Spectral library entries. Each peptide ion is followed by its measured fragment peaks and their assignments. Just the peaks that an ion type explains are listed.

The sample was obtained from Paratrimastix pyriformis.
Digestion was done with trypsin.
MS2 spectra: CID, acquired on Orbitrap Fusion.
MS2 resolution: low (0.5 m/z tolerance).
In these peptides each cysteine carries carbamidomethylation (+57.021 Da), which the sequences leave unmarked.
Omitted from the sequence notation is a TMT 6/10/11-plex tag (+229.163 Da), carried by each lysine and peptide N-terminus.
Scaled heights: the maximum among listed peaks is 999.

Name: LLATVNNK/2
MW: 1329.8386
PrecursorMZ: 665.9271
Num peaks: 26
315.37 189 a1
343.33 427 b1
376.33 125 y1
428.40 69 a2
456.37 455 b2
473.36 28 y2-NH3
490.36 146 y2
499.32 30 a3
527.39 409 b3
587.39 57 y3-NH3
588.19 27 y3-NH3 isotope
600.45 35 a4
604.41 400 y3
610.38 47 b4-H2O
628.51 236 b4
657.16 999 precursor-H2O++
703.46 279 y4
709.39 102 b5-H2O
727.45 175 b5
728.53 22 b5 isotope
804.51 512 y5
857.50 21 y6-H2O
875.53 589 y6
876.68 36 y6 isotope
955.47 53 b7
988.65 633 y7
ID confidence: 0.99